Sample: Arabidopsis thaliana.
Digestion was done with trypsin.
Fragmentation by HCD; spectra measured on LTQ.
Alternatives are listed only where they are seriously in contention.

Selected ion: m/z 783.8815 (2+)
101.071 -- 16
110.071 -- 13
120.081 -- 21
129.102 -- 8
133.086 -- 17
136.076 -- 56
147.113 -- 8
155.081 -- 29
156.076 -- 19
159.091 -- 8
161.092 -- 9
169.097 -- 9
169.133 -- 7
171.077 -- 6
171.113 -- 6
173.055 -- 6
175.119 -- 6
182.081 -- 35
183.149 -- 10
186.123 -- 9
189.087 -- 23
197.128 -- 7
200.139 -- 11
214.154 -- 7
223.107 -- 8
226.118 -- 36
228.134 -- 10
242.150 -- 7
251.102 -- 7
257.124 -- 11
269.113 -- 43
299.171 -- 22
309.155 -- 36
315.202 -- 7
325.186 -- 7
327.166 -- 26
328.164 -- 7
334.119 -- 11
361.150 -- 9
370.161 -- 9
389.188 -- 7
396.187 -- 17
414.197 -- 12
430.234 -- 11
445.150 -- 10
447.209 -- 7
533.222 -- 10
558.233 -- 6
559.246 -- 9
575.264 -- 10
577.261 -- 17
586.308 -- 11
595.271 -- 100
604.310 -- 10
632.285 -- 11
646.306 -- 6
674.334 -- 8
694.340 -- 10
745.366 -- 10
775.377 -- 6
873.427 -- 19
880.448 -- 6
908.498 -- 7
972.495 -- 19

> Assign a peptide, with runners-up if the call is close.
{"VAQWM(ox)LQVPGATSY": "good", "VAQW(ox)MLQVPGATSY": "speculative"}

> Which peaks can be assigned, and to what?
ion	m/z
imm Q	101.071
imm Y	136.076
int(PG)	155.081
imm W	159.091
int(TS-CO)	161.092
int(VP-CO)	169.133
int(TS-H2O)	171.077
b2	171.113
y1	182.081
int(TS)	189.087
int(VP)	197.128
int(QV-CO)	200.139
int(LQ-CO)	214.154
int(PGA)	226.118
int(QV)	228.134
int(LQ)	242.150
y2-H2O	251.102
y2	269.113
b3	299.171
int(QVP)	325.186
int(PGAT)	327.166
int(WM(ox))	334.119
y3	370.161
int(M(ox)LQ)	389.188
int(PGATS)	414.197
int(QWM(ox)L)	575.264
y6-H2O	577.261
y6	595.271
b5	632.285
y7	694.340
b6	745.366
parent-NH3²⁺	775.377
b7	873.427
b8-CH4SO	908.498
b8	972.495